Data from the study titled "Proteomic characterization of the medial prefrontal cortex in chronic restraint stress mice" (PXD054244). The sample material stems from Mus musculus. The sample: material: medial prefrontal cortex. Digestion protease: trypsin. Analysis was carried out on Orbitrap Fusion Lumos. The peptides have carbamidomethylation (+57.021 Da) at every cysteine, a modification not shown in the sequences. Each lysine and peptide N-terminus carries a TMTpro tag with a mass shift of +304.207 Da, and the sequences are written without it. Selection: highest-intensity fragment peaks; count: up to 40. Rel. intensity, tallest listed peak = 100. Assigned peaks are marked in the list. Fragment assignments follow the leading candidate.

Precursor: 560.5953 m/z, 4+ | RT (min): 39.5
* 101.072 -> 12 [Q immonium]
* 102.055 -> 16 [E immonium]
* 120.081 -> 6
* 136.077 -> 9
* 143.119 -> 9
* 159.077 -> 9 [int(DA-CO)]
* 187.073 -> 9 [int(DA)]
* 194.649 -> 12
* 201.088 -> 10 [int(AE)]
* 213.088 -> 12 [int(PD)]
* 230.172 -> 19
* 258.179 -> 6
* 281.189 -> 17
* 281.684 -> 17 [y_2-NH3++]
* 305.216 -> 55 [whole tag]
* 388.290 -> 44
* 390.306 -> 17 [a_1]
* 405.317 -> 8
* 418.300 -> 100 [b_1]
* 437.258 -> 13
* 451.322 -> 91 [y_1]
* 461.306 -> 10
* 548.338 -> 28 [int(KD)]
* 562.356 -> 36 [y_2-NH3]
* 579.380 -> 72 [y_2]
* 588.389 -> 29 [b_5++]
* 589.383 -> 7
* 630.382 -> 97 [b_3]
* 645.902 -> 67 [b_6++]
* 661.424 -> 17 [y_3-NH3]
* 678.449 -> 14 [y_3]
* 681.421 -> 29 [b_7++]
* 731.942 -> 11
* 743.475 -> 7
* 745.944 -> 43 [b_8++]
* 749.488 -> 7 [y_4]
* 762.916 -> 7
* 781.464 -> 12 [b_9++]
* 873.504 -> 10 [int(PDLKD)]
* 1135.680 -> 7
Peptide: LPDLKDAEAVQK, near certain
Mods: only the fixed ones
Elemental formula: C82[13C]21H174N18[15N]6O29
Theoretical neutral mass: 2238.3405 Da
Share of listed intensity explained: 81%
Backbone bonds with an ion: 9 of 11
Protein: Mitochondrial import receptor subunit TOM20 homolog (Tomm20, Q9DCC8)
Position in protein: 57-68
Precursor neutral mass: 2238.352 Da
Residues the ladder does not order: P2-D3, L4-K5